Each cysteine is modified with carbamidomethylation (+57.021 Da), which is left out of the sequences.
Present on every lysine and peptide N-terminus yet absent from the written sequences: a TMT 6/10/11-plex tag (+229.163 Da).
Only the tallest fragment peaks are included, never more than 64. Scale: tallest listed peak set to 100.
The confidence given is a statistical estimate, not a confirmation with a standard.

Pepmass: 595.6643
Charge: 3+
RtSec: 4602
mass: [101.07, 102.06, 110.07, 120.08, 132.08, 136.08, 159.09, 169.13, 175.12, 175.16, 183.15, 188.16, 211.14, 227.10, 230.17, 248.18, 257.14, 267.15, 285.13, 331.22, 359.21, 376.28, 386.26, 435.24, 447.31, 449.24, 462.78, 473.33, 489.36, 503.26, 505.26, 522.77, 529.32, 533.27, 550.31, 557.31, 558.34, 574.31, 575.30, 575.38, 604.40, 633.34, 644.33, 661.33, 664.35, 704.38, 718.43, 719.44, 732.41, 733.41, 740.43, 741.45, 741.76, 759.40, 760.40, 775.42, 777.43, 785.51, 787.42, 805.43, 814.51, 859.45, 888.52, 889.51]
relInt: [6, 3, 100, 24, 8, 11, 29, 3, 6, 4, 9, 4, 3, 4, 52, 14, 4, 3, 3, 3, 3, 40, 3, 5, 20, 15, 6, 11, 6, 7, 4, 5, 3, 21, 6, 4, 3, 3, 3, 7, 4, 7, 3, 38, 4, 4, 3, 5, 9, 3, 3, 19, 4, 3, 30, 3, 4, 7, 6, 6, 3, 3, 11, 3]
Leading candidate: TSDQVHFFFAK - confident, 99%
Mods: only the fixed ones; Monoisotopic mass: 1783.9663 Da; Matched intensity: 62%; Bond coverage: 8 of 10; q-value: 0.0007; Source protein: Serpin family C member 1 (SERPINC1, A0ABI7WBG2); Organism: Felis catus; Measured neutral mass: 1783.971 Da
Annotated peaks: y(1) at 376.28, y(2) at 447.31, y(4) at 741.45, y(5) at 888.52, b(1) at 331.22, b(3) at 533.27, b(4) at 661.33, b(5) at 760.40, b(6) 2+ at 449.24, b(7) 2+ at 522.77, a(4) at 633.34, a(5) at 732.41, internal-HF-CO at 257.14, internal-HF at 285.13, Imm-Q at 101.07, Imm-H at 110.07, Imm-F at 120.08, whole tag at 230.17

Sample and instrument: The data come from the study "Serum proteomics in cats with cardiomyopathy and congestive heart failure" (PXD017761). Organism(s): Felis catus. The study looks for serum protein biomarkers of feline primary cardiomyopathy with congestive heart failure. Serum from cats with cardiomyopathy and congestive heart failure, cats with asymptomatic cardiomyopathy and healthy cats was compared by TMT-based quantitative proteomics. Each run is a TMT sixplex pool of five samples plus a pooled internal standard. Sample details: material: serum. Digestion of the proteins employed trypsin. Instrument of acquisition: Q Exactive.